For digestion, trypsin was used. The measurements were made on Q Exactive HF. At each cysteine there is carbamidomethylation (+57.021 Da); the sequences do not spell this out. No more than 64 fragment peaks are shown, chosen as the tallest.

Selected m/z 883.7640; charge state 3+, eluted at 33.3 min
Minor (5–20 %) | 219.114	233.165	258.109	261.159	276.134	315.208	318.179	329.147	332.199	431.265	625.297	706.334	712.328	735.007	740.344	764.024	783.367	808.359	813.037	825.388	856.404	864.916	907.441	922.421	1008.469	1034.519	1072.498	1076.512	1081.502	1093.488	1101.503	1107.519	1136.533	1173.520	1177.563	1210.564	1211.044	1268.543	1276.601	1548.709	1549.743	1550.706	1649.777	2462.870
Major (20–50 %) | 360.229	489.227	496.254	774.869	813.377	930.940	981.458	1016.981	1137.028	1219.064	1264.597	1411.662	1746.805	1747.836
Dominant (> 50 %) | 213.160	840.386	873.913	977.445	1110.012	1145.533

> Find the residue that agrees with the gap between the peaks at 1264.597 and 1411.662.
That is a gap of 147.065, so it matches phenylalanine (F) (residue mass 147.068).

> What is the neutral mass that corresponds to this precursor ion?
Take the m/z, subtract 1.00728, multiply what remains by 3, and you get 2648.270 Da.

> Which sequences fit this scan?
- VLFAGEATNPTHFSTVHGASETGYR [very high, 99%]

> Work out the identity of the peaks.
y4 = 496.254 | y5 = 625.297 | y6 = 712.328 | y7 = 783.367 | y8 = 840.386 | y9 = 977.445 | y9++ = 489.227 | y10 = 1076.512 | y11 = 1177.563 | y12 = 1264.597 | y13 = 1411.662 | y13++ = 706.334 | y14 = 1548.709 | y14++ = 774.869 | y15 = 1649.777 | y15++ = 825.388 | y16++ = 873.913 | y17++ = 930.940 | y18++ = 981.458 | y19++ = 1016.981 | y20++ = 1081.502 | y21++ = 1110.012 | y22++ = 1145.533 | y22+++ = 764.024 | y23++ = 1219.064 | b2 = 213.160 | b3 = 360.229 | b4 = 431.265 | y16-H2O++ = 864.916 | y17-NH3++ = 922.421 | y19-NH3++ = 1008.469 | y20-H2O++ = 1072.498 | y21-NH3++ = 1101.503 | y22-H2O++ = 1136.533 | y22-NH3++ = 1137.028 | int. FA = 219.114 | int. LF-CO = 233.165 | int. AGE = 258.109 | int. LF = 261.159 | int. FAG = 276.134 | int. AGEA = 329.147 | int. LFA = 332.199